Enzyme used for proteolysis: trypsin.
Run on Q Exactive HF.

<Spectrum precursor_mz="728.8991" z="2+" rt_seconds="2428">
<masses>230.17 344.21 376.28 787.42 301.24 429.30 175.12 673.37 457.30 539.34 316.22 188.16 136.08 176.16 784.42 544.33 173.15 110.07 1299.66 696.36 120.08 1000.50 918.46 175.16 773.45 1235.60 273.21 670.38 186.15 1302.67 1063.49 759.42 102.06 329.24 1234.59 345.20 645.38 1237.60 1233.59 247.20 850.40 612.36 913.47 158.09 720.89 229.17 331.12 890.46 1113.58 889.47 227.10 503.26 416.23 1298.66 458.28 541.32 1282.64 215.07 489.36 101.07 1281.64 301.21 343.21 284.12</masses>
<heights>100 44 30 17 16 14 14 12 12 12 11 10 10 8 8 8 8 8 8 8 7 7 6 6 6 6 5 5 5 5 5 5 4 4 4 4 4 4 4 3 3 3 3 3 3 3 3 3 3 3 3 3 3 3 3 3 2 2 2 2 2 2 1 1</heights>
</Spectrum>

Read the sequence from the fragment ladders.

The 2+ precursor at m/z 728.8991 corresponds to a neutral mass of 1455.784 Da.

Here is the y series, read from the C-terminus and starting from water plus a proton (19.018):
y1 376.28: +357.26 = K(+229.16)
y2 539.34: +163.06 = Y
y3 670.38: +131.04 = M
y4 784.42: +114.04 = N
y5 913.47: +129.05 = E
y6 1000.50: +87.03 = S
y7 1113.58: +113.08 = L/I
Remainder from the last y ion to MH+: 343.21 = N with the terminal +229.16

The b-ion series, read from the N-terminus, with a start of 1.007 (one proton):
b1 344.21: +343.20 = N with the terminal +229.16
b2 457.30: +113.09 = L/I
b3 544.33: +87.03 = S
b4 673.37: +129.04 = E
b5 787.42: +114.05 = N
b6 918.46: +131.04 = M
Last b ion to whole peptide (MH+, less water): 520.32 = a gap that could be K(+229.16) + Y

The spectrum is assigned to (+229.16)-NISENMYK(+229.16), calculated mass 1455.780 Da. The ladders do not distinguish L from I.

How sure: very strong
What each peak is:
- y1, 376.28
- y2, 539.34
- y3, 670.38
- y4, 784.42
- y5, 913.47
- y6, 1000.50
- y7, 1113.58
- b1, 344.21
- b2, 457.30
- b3, 544.33
- b4, 673.37
- b5, 787.42
- b6, 918.46
- a1, 316.22
- a2, 429.30
- a4, 645.38
- a5, 759.42
- a6, 890.46
- int. SEN, 331.12
- immonium E, 102.06
- immonium Y, 136.08
- intact tag, 230.17